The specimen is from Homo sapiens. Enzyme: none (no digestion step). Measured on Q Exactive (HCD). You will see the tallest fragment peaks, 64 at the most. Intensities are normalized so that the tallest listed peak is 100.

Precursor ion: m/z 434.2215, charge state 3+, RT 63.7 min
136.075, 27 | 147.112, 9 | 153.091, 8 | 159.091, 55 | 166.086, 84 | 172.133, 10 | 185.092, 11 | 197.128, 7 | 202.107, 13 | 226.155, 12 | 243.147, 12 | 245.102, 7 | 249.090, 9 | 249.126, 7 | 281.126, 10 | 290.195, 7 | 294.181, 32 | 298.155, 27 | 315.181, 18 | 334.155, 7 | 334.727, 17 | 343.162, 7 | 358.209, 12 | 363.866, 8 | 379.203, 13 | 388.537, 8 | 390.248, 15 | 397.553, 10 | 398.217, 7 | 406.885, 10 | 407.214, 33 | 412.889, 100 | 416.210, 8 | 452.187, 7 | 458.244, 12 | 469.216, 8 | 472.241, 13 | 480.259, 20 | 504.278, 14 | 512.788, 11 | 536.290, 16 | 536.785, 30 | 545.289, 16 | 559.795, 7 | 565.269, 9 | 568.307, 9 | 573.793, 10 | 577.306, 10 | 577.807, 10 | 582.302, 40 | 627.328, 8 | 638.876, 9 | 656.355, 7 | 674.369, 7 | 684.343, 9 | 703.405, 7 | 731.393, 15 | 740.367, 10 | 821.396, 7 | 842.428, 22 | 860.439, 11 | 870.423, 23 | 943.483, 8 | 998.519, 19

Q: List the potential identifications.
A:
1) M(ox)EQRLFWKF	99%

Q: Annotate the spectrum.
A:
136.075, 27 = ? | 147.112, 9 = ? | 153.091, 8 = ? | 159.091, 55 = imm. W | 166.086, 84 = y1 | 172.133, 10 = ? | 185.092, 11 = ? | 197.128, 7 = ? | 202.107, 13 = ? | 226.155, 12 = ? | 243.147, 12 = ? | 245.102, 7 = ? | 249.090, 9 = a2 | 249.126, 7 = ? | 281.126, 10 = b4(2+) | 290.195, 7 = ? | 294.181, 32 = y2 | 298.155, 27 = ? | 315.181, 18 = ? | 334.155, 7 = ? | 334.727, 17 = ? | 343.162, 7 = ? | 358.209, 12 = ? | 363.866, 8 = ? | 379.203, 13 = ? | 388.537, 8 = ? | 390.248, 15 = ? | 397.553, 10 = ? | 398.217, 7 = ? | 406.885, 10 = ? | 407.214, 33 = ? | 412.889, 100 = p-CH4SO(3+) | 416.210, 8 = ? | 452.187, 7 = ? | 458.244, 12 = ? | 469.216, 8 = ? | 472.241, 13 = ? | 480.259, 20 = y3 | 504.278, 14 = y7-NH3(2+) | 512.788, 11 = y7(2+) | 536.290, 16 = ? | 536.785, 30 = ? | 545.289, 16 = ? | 559.795, 7 = ? | 565.269, 9 = ? | 568.307, 9 = y8-H2O(2+) | 573.793, 10 = ? | 577.306, 10 = y8(2+) | 577.807, 10 = y8(2+) 13C | 582.302, 40 = ? | 627.328, 8 = y4 | 638.876, 9 = ? | 656.355, 7 = ? | 674.369, 7 = ? | 684.343, 9 = ? | 703.405, 7 = ? | 731.393, 15 = ? | 740.367, 10 = ? | 821.396, 7 = b6 | 842.428, 22 = ? | 860.439, 11 = ? | 870.423, 23 = ? | 943.483, 8 = b7-CH4SO | 998.519, 19 = ?

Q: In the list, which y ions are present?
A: y1, y2, y3, y4, y7 and y8.

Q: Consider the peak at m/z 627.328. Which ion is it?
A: m/z 627.328 is identified as y4, representing the last 4 residues (FWKF), charge 1+.

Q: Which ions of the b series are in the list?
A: b4 and b6.